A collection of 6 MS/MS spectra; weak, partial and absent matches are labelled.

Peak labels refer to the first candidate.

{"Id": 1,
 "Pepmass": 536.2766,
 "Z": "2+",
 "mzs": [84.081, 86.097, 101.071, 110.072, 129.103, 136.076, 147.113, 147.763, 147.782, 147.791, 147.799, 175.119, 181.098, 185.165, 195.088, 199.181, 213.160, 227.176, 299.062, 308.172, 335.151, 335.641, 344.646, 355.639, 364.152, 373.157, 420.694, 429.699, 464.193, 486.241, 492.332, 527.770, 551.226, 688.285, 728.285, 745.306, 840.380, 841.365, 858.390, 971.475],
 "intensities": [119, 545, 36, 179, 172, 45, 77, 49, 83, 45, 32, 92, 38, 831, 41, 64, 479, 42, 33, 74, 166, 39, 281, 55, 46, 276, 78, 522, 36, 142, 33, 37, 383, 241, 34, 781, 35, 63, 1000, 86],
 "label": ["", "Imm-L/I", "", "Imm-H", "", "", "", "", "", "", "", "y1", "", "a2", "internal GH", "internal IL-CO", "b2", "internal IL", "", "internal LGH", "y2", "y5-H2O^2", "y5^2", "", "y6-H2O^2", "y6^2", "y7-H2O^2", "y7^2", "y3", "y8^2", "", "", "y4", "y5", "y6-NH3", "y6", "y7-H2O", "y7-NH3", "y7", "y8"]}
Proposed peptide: VILGHSEC[Carbamidomethyl]R via the M+1 peak
Probability correct: 0.99
Modified residues: carbamidomethylation on C8
Share of listed intensity explained: 88%

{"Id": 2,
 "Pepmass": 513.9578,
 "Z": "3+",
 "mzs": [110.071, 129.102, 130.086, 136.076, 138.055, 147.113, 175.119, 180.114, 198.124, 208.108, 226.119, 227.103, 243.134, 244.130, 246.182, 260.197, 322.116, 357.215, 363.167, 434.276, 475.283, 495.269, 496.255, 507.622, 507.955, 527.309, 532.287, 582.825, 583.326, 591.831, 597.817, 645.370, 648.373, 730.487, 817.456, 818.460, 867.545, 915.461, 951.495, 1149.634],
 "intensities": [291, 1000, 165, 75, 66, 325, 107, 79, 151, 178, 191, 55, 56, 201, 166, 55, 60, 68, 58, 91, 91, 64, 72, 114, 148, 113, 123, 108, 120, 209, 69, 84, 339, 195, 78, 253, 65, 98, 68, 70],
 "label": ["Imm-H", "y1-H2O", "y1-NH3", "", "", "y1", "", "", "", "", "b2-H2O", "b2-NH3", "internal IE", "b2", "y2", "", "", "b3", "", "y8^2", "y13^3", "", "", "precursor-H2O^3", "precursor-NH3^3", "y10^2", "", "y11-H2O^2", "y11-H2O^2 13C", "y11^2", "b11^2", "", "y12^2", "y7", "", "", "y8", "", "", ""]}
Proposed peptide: N[Deamidated]KIEGEHGSLKVVK via the M+1 peak
Probability correct: 0.99
Modified residues: deamidation on N1
Share of listed intensity explained: 71%

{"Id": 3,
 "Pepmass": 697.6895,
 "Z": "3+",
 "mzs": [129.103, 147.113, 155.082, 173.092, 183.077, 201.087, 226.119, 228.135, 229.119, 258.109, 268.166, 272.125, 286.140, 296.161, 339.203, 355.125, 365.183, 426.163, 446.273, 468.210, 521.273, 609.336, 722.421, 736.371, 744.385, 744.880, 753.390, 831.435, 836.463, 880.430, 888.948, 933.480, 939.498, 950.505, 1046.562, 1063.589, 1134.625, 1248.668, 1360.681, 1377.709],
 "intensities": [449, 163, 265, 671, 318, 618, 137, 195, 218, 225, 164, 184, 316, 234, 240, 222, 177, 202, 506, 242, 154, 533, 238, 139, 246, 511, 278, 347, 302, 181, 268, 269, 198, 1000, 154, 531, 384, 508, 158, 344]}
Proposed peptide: no confident match

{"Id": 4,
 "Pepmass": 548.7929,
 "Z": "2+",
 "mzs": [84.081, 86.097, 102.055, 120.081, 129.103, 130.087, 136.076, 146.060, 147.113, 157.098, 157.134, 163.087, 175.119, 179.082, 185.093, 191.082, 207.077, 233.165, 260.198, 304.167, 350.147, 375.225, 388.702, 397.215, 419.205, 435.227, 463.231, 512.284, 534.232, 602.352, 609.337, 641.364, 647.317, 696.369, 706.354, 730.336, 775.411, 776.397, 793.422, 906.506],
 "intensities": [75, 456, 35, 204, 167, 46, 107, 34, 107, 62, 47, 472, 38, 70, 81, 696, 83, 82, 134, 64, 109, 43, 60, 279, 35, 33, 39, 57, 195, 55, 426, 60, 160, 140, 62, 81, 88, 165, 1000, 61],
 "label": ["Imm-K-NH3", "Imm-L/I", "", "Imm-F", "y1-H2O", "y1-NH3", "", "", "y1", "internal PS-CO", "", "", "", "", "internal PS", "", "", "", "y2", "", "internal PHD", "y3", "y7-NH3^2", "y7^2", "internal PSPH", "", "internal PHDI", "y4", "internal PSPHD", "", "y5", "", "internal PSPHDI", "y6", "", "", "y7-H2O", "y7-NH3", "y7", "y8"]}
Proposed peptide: [Acetyl]-FLPSPHDIK via the M+1 peak
Probability correct: 0.90
Modified residues: acetylation on the N-terminus
Share of listed intensity explained: 67%

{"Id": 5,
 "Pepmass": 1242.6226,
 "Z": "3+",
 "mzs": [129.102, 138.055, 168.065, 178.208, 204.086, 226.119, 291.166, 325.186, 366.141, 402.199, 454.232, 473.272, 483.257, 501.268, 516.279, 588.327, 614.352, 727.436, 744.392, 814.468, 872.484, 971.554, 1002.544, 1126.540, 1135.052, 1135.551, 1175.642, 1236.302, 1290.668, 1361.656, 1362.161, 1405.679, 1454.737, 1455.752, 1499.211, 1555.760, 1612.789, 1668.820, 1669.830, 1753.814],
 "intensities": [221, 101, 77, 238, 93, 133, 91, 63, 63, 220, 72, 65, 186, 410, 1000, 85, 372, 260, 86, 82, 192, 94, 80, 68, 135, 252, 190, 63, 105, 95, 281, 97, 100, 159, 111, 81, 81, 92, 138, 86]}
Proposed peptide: no confident match

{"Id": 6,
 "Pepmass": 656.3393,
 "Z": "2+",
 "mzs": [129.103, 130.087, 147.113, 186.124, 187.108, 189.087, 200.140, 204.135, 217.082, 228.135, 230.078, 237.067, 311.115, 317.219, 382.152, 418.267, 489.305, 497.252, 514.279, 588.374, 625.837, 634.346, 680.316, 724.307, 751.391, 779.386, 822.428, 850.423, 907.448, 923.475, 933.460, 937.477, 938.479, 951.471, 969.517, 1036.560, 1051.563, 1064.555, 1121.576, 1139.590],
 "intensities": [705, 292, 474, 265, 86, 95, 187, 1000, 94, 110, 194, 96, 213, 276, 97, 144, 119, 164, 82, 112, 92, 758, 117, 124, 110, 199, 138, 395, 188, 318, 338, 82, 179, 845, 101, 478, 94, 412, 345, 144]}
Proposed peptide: no reliable match

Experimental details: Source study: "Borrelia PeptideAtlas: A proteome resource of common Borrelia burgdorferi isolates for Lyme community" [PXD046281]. Sample: Borreliella burgdorferi.